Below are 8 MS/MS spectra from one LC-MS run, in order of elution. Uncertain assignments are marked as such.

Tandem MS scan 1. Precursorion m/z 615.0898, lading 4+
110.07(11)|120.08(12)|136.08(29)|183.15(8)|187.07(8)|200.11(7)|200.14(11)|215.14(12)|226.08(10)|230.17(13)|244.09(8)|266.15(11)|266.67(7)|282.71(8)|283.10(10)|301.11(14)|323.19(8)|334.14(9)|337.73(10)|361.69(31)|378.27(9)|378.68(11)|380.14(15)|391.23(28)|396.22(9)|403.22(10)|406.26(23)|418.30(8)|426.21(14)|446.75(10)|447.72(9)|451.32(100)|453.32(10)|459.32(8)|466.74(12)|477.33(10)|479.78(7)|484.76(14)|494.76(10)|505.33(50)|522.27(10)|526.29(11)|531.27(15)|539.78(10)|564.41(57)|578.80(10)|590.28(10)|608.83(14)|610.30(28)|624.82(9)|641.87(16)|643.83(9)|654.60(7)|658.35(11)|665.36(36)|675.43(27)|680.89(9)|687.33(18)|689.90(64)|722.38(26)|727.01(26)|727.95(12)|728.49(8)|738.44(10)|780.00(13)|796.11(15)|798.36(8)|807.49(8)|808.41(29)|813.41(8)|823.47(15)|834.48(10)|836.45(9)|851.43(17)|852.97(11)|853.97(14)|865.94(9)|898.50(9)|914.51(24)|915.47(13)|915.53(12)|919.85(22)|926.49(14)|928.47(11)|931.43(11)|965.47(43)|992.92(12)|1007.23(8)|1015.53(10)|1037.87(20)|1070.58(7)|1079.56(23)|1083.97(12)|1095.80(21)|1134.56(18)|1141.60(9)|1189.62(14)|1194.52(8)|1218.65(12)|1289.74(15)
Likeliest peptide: (tmtpro)-TVC(cam)GENLPPLTYDQLK(tmtpro) with an M+1 precursor (confidence 99%)
Modifications: a TMTpro tag on the N-terminus, carbamidomethylation on C3 and a TMTpro tag on K16
Calculated monoisotopic mass: 2455.3278 Da
Species: Homo sapiens
Marked peaks:
| m/z | ion |
|---|---|
| 451.32 | y1 |
| 564.41 | y2 |
| 282.71 | y2 2+ |
| 807.49 | y4 |
| 689.90 | y9 2+ |
| 406.26 | b1 |
| 505.33 | b2 |
| 665.36 | b3 |
| 722.38 | b4 |
| 851.43 | b5 |
| 965.47 | b6 |
| 675.43 | y3-NH3 |
| 680.89 | y9-H2O 2+ |
| 378.27 | a1 |
| 477.33 | a2 |
| 283.10 | internal-GEN-H2O |
| 301.11 | internal-GEN |
| 380.14 | internal-TYD |
| 590.28 | internal-PLTYD |
| 687.33 | internal-PPLTYD |
| 136.08 | immonium Y |

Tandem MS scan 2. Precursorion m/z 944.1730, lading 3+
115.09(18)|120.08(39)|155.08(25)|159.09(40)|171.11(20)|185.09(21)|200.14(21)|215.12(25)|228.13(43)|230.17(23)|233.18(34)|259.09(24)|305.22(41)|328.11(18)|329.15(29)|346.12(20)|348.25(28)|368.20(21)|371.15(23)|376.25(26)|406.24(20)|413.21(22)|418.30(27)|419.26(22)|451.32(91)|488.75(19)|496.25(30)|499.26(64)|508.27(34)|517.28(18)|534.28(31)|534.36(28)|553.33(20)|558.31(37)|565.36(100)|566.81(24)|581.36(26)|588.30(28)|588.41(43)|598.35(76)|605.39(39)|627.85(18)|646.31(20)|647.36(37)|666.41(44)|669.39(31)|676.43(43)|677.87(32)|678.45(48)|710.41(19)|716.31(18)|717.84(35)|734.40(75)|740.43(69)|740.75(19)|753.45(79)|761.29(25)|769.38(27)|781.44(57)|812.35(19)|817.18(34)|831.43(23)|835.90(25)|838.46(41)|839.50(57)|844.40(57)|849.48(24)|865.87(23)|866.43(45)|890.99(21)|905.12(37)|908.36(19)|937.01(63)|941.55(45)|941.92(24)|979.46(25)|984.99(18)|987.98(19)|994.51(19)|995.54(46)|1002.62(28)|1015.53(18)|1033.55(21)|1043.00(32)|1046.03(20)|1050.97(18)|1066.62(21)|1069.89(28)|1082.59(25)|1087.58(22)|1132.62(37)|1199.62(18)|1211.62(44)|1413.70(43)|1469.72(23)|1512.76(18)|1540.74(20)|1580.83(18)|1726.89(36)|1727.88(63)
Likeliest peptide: (tmtpro)-NDLSPTTVMSEGARNIVAAM(ox)K(tmtpro) with an M+1 precursor (confidence 99%)
Modifications: a TMTpro tag on the N-terminus, oxidation on M20 and a TMTpro tag on K21
Calculated monoisotopic mass: 2828.5021 Da
Species: Homo sapiens
Marked peaks:
| m/z | ion |
|---|---|
| 451.32 | y1 |
| 598.35 | y2 |
| 669.39 | y3 |
| 740.43 | y4 |
| 839.50 | y5 |
| 1066.62 | y7 |
| 419.26 | b1 |
| 534.28 | b2 |
| 647.36 | b3 |
| 734.40 | b4 |
| 1033.55 | b7 |
| 1132.62 | b8 |
| 534.36 | y2-CH4SO |
| 605.39 | y3-CH4SO |
| 676.43 | y4-CH4SO |
| 1002.62 | y7-CH4SO |
| 1015.53 | b7-H2O |
| 305.22 | cleaved tag |

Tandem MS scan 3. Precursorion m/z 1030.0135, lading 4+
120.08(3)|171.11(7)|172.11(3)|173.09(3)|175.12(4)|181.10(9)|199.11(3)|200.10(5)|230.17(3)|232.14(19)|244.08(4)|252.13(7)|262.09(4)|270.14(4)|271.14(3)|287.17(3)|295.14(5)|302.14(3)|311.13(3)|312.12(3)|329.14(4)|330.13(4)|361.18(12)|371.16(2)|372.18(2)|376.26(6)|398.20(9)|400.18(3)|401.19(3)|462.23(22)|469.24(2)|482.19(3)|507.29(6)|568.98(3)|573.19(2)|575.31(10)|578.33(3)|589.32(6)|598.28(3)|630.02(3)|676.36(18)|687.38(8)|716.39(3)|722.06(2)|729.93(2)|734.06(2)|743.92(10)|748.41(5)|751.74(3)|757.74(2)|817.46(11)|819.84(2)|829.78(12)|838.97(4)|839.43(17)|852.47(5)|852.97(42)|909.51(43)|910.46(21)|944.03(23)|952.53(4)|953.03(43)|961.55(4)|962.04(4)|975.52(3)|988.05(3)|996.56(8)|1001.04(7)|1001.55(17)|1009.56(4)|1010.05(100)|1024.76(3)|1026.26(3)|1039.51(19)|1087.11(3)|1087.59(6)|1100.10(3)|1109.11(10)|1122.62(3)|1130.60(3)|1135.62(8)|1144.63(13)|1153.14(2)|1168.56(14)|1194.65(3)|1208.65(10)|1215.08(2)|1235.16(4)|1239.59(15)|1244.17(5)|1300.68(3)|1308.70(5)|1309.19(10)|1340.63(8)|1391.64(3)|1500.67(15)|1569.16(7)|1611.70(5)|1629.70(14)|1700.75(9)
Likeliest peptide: (tmtpro)-AMASINERPVIFALSNPTAQAEC(cam)TAEEAYTLTEGR with an M+1 precursor (confidence 99%)
Modifications: a TMTpro tag on the N-terminus and carbamidomethylation on C23
Calculated monoisotopic mass: 4115.0264 Da
Species: Homo sapiens
Marked peaks:
| m/z | ion |
|---|---|
| 175.12 | y1 |
| 232.14 | y2 |
| 361.18 | y3 |
| 181.10 | y3 2+ |
| 462.23 | y4 |
| 575.31 | y5 |
| 676.36 | y6 |
| 839.43 | y7 |
| 910.46 | y8 |
| 1039.51 | y9 |
| 1168.56 | y10 |
| 1239.59 | y11 |
| 1340.63 | y12 |
| 1500.67 | y13 |
| 1629.70 | y14 |
| 1700.75 | y15 |
| 376.26 | b1 |
| 507.29 | b2 |
| 578.33 | b3 |
| 589.32 | b8 2+ |
| 687.38 | b10 2+ |
| 743.92 | b11 2+ |
| 817.46 | b12 2+ |
| 852.97 | b13 2+ |
| 909.51 | b14 2+ |
| 953.03 | b15 2+ |
| 1010.05 | b16 2+ |
| 1109.11 | b18 2+ |
| 1144.63 | b19 2+ |
| 1208.65 | b20 2+ |
| 1244.17 | b21 2+ |
| 1308.70 | b22 2+ |
| 1611.70 | y14-H2O |
| 944.03 | b15-H2O 2+ |
| 1001.04 | b16-H2O 2+ |
| 1001.55 | b16-NH3 2+ |
| 1100.10 | b18-H2O 2+ |
| 1135.62 | b19-H2O 2+ |
| 1235.16 | b21-H2O 2+ |
| 171.11 | internal-PT-CO |
| 172.11 | internal-AQ-CO |
| 173.09 | internal-TA |
| 199.11 | internal-PT |
| 200.10 | internal-AQ |
| 244.08 | internal-C(cam)T-H2O |
| 252.13 | internal-PTA-H2O |
| 262.09 | internal-C(cam)T |
| 270.14 | internal-PTA |
| 271.14 | internal-AQA |
| 302.14 | internal-TAE |
| 311.13 | internal-QAE-H2O |
| 312.12 | internal-AEE-H2O |
| 329.14 | internal-QAE |
| 330.13 | internal-AEE |
| 372.18 | internal-TAQA |
| 398.20 | internal-PTAQ |
| 400.18 | internal-SNPT |
| 469.24 | internal-PTAQA |
| 598.28 | internal-PTAQAE |
| 120.08 | immonium F |
| 1309.19 | b22 2+ 13C |

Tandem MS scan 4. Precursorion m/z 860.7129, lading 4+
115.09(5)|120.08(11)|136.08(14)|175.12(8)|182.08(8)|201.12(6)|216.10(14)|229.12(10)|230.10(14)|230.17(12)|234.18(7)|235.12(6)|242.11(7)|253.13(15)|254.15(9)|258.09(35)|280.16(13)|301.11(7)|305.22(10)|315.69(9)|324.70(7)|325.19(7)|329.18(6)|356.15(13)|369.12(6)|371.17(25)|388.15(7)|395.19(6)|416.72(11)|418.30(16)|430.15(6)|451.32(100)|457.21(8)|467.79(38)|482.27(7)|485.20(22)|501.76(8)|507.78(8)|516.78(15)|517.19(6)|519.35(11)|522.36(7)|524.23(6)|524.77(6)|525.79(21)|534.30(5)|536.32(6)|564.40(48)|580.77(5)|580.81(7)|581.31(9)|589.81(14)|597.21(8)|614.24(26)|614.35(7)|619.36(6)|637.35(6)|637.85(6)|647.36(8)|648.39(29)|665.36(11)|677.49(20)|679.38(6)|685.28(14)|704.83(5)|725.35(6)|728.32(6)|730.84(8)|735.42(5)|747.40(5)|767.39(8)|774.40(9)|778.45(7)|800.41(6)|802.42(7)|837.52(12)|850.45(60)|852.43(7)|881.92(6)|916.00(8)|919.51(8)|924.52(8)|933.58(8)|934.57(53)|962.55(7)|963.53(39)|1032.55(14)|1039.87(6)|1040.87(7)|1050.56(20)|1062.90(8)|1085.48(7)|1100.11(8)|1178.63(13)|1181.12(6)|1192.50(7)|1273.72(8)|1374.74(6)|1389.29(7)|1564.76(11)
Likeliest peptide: (tmtpro)-ITESDLSQLTASIRAPSGN(deam)EEPC(cam)LLK(tmtpro) with an M+1 precursor (confidence 75%); (tmtpro)-ITESDLSQLTASIRAPSGNEEPC(cam)LLK(tmtpro) with an M+2 precursor (confidence 15%)
Species: Homo sapiens
Marked peaks for the leading candidate:
| m/z | ion |
|---|---|
| 451.32 | y1 |
| 564.40 | y2 |
| 677.49 | y3 |
| 837.52 | y4 |
| 934.57 | y5 |
| 467.79 | y5 2+ |
| 418.30 | b1 |
| 519.35 | b2 |
| 648.39 | b3 |
| 735.42 | b4 |
| 850.45 | b5 |
| 963.53 | b6 |
| 1050.56 | b7 |
| 1032.55 | b7-H2O |
| 1374.74 | b10-H2O |
| 242.11 | internal-PSG |
| 329.18 | internal-LSQ |
| 371.17 | internal-PC(cam)L |

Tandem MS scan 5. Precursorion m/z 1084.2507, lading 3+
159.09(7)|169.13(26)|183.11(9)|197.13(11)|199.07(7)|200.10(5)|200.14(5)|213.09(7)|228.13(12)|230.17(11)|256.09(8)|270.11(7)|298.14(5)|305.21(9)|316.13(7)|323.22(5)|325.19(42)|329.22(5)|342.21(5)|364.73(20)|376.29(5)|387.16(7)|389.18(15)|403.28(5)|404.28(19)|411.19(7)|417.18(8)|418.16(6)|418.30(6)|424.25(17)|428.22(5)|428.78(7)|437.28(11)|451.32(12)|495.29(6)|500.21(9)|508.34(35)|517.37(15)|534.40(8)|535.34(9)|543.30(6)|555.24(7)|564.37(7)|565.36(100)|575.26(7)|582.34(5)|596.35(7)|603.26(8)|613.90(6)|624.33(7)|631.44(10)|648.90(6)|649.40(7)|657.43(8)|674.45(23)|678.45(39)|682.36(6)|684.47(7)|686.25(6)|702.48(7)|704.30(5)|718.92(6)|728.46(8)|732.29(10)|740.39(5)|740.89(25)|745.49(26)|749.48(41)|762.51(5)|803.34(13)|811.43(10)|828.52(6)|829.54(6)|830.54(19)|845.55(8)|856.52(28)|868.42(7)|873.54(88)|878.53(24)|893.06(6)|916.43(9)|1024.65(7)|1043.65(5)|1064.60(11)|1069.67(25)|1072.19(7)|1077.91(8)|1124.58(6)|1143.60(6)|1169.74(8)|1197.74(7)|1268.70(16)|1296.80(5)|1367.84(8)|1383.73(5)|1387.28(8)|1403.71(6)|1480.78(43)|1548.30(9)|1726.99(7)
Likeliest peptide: (tmtpro)-VLRAQ(deam)PVQVAEGSEPDGFWEALGGK(tmtpro) with an M+1 precursor (confidence 90%)
Modifications: a TMTpro tag on the N-terminus, deamidation on Q5 and a TMTpro tag on K25
Calculated monoisotopic mass: 3248.7327 Da
Species: Homo sapiens
Marked peaks:
| m/z | ion |
|---|---|
| 451.32 | y1 |
| 508.34 | y2 |
| 565.36 | y3 |
| 678.45 | y4 |
| 749.48 | y5 |
| 878.53 | y6 |
| 1064.60 | y7 |
| 1268.70 | y9 |
| 1383.73 | y10 |
| 1480.78 | y11 |
| 740.89 | y11 2+ |
| 404.28 | b1 |
| 517.37 | b2 |
| 873.54 | b5 |
| 437.28 | b5 2+ |
| 1069.67 | b7 |
| 535.34 | b7 2+ |
| 1197.74 | b8 |
| 1296.80 | b9 |
| 648.90 | b9 2+ |
| 1367.84 | b10 |
| 868.42 | y14-H2O 2+ |
| 856.52 | b5-NH3 |
| 376.29 | a1 |
| 1169.74 | a8 |
| 1077.91 | prec-H2O 3+ |
| 169.13 | internal-PV-CO |
| 197.13 | internal-PV |
| 200.14 | internal-VQ-CO |
| 213.09 | internal-PD |
| 228.13 | internal-VQ |
| 270.11 | internal-PDG |
| 298.14 | internal-AQ(deam)P |
| 316.13 | internal-WE |
| 325.19 | internal-PVQ |
| 417.18 | internal-PDGF |
| 424.25 | internal-PVQV |
| 428.22 | internal-QVAE |
| 495.29 | internal-PVQVA |
| 603.26 | internal-PDGFW |
| 624.33 | internal-PVQVAE |
| 732.29 | internal-PDGFWE |
| 159.09 | immonium W |
| 305.21 | cleaved tag |
| 649.40 | b9 2+ 13C |

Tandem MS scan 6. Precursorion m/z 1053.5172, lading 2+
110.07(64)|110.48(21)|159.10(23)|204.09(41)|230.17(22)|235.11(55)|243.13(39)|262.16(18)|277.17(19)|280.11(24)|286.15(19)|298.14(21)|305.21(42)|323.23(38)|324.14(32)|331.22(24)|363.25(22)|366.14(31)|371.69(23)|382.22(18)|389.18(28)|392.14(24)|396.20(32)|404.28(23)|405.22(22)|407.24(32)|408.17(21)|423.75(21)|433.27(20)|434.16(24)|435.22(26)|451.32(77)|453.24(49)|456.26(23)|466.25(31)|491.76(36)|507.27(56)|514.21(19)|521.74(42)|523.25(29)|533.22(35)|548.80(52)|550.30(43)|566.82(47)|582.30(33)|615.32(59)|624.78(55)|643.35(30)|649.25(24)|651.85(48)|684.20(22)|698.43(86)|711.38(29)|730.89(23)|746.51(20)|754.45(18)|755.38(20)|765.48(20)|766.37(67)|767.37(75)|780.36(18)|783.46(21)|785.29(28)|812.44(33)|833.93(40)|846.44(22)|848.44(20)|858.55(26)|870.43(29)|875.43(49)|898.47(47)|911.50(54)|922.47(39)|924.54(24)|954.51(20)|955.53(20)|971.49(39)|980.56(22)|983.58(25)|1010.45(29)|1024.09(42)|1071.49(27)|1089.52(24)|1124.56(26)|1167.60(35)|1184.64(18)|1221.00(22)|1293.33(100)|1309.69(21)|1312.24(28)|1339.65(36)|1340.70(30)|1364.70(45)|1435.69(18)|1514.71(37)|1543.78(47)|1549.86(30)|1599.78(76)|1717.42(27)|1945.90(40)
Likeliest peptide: unknown

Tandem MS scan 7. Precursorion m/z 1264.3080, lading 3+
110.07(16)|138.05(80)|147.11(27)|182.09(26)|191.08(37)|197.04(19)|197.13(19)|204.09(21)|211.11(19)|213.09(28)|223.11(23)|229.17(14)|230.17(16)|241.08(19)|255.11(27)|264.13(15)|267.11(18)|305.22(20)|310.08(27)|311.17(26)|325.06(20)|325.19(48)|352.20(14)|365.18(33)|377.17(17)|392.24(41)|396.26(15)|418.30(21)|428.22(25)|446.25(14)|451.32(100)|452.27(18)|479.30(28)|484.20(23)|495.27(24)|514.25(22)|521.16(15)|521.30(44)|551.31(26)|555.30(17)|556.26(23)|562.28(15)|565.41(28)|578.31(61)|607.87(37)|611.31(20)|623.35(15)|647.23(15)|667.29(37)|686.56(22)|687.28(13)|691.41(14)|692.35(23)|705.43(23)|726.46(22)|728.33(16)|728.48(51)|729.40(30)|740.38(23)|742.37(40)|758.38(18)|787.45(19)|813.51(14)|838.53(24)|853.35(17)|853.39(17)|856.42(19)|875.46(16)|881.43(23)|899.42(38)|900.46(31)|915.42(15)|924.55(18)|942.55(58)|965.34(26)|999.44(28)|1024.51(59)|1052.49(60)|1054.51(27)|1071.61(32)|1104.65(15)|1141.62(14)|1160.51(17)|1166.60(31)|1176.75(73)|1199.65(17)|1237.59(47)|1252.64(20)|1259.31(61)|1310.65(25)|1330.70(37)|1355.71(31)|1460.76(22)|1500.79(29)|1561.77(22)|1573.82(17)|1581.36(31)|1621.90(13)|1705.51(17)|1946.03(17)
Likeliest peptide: (tmtpro)-SADNLSC(cam)PSPLNVMEPVTELMQEQSYLK(tmtpro) with an M+2 precursor (confidence 90%)
Modifications: a TMTpro tag on the N-terminus, carbamidomethylation on C7 and a TMTpro tag on K28
Calculated monoisotopic mass: 3787.8968 Da
Species: Homo sapiens
Marked peaks:
| m/z | ion |
|---|---|
| 451.32 | y1 |
| 942.55 | y5 |
| 1071.61 | y6 |
| 1199.65 | y7 |
| 1330.70 | y8 |
| 392.24 | b1 |
| 578.31 | b3 |
| 692.35 | b4 |
| 1052.49 | b7 |
| 924.55 | y5-H2O |

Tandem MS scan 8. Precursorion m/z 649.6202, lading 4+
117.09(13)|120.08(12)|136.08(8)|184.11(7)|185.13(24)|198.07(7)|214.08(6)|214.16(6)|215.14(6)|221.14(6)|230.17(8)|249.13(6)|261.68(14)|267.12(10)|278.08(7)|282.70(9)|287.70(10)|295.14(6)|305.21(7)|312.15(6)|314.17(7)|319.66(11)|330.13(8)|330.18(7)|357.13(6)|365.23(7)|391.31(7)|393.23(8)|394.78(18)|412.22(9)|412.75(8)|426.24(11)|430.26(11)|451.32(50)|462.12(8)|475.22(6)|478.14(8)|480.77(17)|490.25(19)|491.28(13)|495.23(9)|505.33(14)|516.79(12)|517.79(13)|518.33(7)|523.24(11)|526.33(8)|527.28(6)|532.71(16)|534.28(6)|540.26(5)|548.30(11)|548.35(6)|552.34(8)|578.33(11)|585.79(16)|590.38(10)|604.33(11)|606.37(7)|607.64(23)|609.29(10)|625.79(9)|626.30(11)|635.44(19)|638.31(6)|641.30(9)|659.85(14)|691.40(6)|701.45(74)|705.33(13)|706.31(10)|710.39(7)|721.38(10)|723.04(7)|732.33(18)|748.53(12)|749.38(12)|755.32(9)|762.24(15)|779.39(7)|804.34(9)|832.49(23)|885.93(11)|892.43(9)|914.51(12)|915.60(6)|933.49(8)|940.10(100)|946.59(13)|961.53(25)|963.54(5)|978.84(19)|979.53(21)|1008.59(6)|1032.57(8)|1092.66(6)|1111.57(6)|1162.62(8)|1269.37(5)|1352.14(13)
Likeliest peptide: (tmtpro)-ISPVMEAEELTNDILAIK(tmtpro) with an M+1 precursor (confidence 99%)
Modifications: a TMTpro tag on the N-terminus and a TMTpro tag on K18
Calculated monoisotopic mass: 2593.4534 Da
Species: Homo sapiens
Marked peaks:
| m/z | ion |
|---|---|
| 451.32 | y1 |
| 282.70 | y2 2+ |
| 635.44 | y3 |
| 748.53 | y4 |
| 505.33 | b2 |
| 701.45 | b4 |
| 832.49 | b5 |
| 961.53 | b6 |
| 1032.57 | b7 |
| 305.21 | cleaved tag |

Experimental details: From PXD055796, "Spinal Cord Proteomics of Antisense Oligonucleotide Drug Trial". The sample was sourced from Homo sapiens. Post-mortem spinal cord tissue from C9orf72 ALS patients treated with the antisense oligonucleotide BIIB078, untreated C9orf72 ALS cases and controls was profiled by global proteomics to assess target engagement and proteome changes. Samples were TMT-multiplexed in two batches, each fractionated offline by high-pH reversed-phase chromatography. The sample was digested using trypsin. Instrument: Orbitrap Astral (fragmentation by HCD).